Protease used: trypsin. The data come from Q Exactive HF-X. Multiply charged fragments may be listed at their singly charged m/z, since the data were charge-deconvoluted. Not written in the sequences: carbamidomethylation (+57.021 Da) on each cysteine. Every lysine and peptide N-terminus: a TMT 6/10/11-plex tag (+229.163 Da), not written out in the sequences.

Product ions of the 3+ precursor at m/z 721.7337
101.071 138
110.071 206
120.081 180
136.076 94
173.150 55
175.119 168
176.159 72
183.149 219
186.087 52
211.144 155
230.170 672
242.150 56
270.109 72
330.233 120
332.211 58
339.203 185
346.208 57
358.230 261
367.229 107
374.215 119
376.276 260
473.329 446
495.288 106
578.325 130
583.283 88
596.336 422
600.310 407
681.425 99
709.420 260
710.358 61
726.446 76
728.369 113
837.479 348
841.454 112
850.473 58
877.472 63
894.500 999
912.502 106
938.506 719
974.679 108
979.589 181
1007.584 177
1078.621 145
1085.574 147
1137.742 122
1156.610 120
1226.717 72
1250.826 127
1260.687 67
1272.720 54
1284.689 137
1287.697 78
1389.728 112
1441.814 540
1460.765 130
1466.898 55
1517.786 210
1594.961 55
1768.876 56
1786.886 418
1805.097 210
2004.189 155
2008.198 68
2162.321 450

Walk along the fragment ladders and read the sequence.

The neutral mass is 2162.179 Da for the 3+ precursor at m/z 721.7337.

We read the y series from the C-terminus, starting from water plus a proton (19.018):
y1 175.119: +156.101 = R
y3 374.215: +199.096 = a gap (could be A + Q, in either order)
y5 600.310: +226.095 = a gap (could be E + P, in either order)
y6 728.369: +128.059 = Q
y7 841.454: +113.085 = L/I
y8 938.506: +97.052 = P
y9 1085.574: +147.068 = F
y10 1156.610: +71.036 = A
Subtracting the last y ion from MH+: 1006.58 = a stretch of undetermined residues

b ions, from the N-terminus, starting at a proton (1.007):
b1 367.229: +366.222 = H with the terminal +229.16
b2 495.288: +128.059 = Q
b3 596.336: +101.048 = T
b4 709.420: +113.084 = L/I
b5 837.479: +128.059 = Q
b6 894.500: +57.021 = G
b7 1007.584: +113.084 = L/I
b8 1078.621: +71.037 = A

Together the steps give HQTLQGLAFPLQ<226.095><199.096>R, with each open stretch written as its mass. L = Leu or Ile.

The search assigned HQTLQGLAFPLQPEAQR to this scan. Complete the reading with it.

Gap 226.095 -> PE (226.095)
Gap 199.096 -> AQ (199.096)
The whole peptide comes to 2162.180 Da, against 2162.179 measured.

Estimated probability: 99%
Ion assignments:
175.119: y1+
374.215: y3+
600.310: y5+
728.369: y6+
841.454: y7+
938.506: y8+
1085.574: y9+
1156.610: y10+
367.229: b1+
495.288: b2+
596.336: b3+
709.420: b4+
837.479: b5+
894.500: b6+
1007.584: b7+
1078.621: b8+
583.283: y5-NH3+
710.358: y6-H2O+
578.325: b3-H2O+
346.208: b4-H2O++
877.472: b6-NH3+
681.425: a4+
979.589: a7+
183.149: int. PL-CO
186.087: int. QG
211.144: int. PL
242.150: int. LQ
339.203: int. PLQ
101.071: immonium Q
110.071: immonium H
120.081: immonium F
230.170: whole tag